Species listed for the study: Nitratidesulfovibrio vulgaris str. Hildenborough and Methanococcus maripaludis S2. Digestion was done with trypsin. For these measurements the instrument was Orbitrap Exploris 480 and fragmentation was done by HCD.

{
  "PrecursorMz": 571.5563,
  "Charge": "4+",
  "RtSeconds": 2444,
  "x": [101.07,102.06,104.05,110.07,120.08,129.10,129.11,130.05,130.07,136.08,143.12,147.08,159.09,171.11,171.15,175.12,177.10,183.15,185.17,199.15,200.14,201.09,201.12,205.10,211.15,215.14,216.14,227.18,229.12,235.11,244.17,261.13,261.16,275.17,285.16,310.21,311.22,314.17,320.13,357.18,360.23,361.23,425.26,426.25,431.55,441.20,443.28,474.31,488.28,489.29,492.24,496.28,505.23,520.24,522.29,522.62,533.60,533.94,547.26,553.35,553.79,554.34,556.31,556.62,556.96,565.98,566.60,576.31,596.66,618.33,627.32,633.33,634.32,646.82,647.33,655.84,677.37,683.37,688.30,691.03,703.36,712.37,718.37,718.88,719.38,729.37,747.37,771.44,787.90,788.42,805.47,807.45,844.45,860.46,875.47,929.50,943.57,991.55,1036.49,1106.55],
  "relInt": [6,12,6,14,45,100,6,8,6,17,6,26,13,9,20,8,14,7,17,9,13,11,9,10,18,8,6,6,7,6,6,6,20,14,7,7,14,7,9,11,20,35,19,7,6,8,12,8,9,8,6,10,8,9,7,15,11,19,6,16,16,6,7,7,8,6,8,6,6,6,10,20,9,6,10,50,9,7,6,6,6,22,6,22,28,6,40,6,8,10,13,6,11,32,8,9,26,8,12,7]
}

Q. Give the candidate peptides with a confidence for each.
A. NLKFDELIGFDWKTMGLKQ, 0.99

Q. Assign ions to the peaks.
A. y1 at 147.08; y2 at 275.17; y5 at 576.31; y6 at 677.37; y7 at 805.47; y8 at 991.55; y8 2+ at 496.28; y9 2+ at 553.79; y10 2+ at 627.32; y11 2+ at 655.84; y12 2+ at 712.37; b5 at 618.33; b6 at 747.37; b7 at 860.46; y1-NH3 at 130.05; y11-NH3 2+ at 647.33; b6-H2O at 729.37; a2 at 200.14; a6 at 719.38; internal GFD at 320.13; internal FDEL at 505.23; internal KFDE at 520.24; imm Q at 101.07; imm E at 102.06; imm M at 104.05; imm F at 120.08; imm W at 159.09